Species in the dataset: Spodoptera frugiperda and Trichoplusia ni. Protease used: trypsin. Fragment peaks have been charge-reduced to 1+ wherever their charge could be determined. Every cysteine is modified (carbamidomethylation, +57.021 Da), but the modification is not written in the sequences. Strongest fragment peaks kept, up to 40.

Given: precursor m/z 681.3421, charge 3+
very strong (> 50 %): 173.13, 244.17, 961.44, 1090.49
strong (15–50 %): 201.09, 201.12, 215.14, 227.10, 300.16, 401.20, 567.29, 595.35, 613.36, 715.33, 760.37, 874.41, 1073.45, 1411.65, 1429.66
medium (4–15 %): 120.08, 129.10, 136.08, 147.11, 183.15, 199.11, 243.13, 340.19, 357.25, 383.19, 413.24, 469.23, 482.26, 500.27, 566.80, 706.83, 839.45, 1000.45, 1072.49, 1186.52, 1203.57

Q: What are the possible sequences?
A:
  TVAEVLPELESNCDQLPK 99%

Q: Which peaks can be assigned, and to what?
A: y1 +K at 147.11, y2 +P at 244.17, y3 +L at 357.25, y6 +CDQ at 760.37, y7 +N at 874.41, y8 +S at 961.44, y9 +E at 1090.49, y10 +L at 1203.57, y12 +PE at 1429.66, y12^2 at 715.33, b2 +TV at 201.12, b4 +AE at 401.20, b5 +V at 500.27, b6 +L at 613.36, b8 +PE at 839.45, y1-18 at 129.10, y9-18 at 1072.49, y9-17 at 1073.45, y12-18 at 1411.65, y12-17^2 at 706.83, b4-18 at 383.19, b5-18 at 482.26, b6-18 at 595.35, a2 at 173.13, internal PE-28 at 199.11, internal AE at 201.09, internal EL-28 at 215.14, internal PE at 227.10, internal EL at 243.13, internal VAE at 300.16, internal LPE at 340.19, internal AEVL at 413.24, internal PELE at 469.23

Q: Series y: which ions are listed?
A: y1, y2, y3, y6, y7, y8, y9, y10 and y12.

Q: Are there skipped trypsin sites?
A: It has none.

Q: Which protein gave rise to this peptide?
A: Prefoldin subunit 2 (LOC113505915, A0A7E5WVM7, Trichoplusia ni), residues 74 to 91.

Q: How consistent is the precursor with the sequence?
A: +0.3 ppm, based on a calculated m/z of 681.3419.